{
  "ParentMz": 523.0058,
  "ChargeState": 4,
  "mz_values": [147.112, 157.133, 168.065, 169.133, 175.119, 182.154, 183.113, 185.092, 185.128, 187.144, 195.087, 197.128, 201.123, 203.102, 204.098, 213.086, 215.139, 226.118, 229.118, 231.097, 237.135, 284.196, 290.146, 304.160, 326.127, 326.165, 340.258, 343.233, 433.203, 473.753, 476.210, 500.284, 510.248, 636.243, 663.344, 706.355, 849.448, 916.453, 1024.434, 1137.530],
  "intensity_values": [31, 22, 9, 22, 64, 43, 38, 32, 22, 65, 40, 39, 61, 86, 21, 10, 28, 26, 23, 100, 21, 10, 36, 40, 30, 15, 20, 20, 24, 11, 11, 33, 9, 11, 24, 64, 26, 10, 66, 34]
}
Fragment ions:
175.119 → y1 +R
304.160 → y2 +E
433.203 → y3 +E
1024.434 → y8
215.139 → b2 +IT
197.128 → b2-H2O
187.144 → a2
284.196 → internal-VAL
326.127 → internal-MGH
ID: ITEVALMGHLSC(cam)DTKEER - 90%
Modifications: carbamidomethylation on C12 | Formula: C86H145N25O31S2 | Theoretical neutral mass: 2087.9980 Da | Error: -1.9 ppm | Intensity explained: 28% | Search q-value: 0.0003 | From protein: Apolipoprotein B-100 (APOB, P04114) | Position in protein: 1101-1118 | Neutral mass: 2087.994 Da | Order not shown by the fragments: I1-T2, E3-L10, S11-K15

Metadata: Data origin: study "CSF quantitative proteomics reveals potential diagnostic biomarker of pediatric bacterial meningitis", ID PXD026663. Source species: Homo sapiens. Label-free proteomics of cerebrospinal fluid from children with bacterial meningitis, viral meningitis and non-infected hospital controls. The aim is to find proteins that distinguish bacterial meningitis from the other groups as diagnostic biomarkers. Sample conditions: material: cerebrospinal fluid. Proteins were proteolysed with trypsin. Spectra were acquired on Q Exactive. The peak lists were processed by MaxQuant, which moves fragments of known charge to their 1+ m/z.